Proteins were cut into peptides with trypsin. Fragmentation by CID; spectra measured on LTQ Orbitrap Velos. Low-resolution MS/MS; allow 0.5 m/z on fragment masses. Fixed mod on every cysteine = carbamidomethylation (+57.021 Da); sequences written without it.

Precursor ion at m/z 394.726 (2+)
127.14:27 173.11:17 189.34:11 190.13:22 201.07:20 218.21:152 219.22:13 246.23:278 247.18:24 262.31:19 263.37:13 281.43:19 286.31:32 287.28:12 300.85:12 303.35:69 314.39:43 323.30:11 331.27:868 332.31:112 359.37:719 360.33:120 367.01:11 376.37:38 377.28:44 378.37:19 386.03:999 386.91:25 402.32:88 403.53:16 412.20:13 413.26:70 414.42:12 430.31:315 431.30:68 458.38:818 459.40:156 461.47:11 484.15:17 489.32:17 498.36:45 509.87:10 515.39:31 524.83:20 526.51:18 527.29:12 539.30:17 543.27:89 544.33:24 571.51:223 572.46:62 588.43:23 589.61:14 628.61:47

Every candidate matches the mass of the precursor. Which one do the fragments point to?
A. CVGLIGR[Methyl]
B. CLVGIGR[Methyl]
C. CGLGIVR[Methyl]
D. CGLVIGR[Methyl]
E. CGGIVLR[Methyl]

Answer: D, CGLVIGR[Methyl]. Series b and y, matched ions: 7 for A, 8 for B, 8 for C, 12 for D and 6 for E.

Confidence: confident
Fragment matches: 386.03 = parent-H2O^2+; 331.27 = b(3); 458.38 = y(4); 359.37 = y(3); 430.31 = b(4); 246.23 = y(2); 571.51 = y(5); 459.40 = y(4) iso1; 218.21 = b(2); 360.33 = y(3) iso1; 543.27 = b(5); 402.32 = a(4); 413.26 = b(4)-NH3; 303.35 = a(3); 431.30 = b(4) iso1; 628.61 = y(6); 286.31 = y(5)^2+; 515.39 = a(5); 544.33 = b(5) iso1; 190.13 = a(2); 414.42 = b(4)-NH3 iso1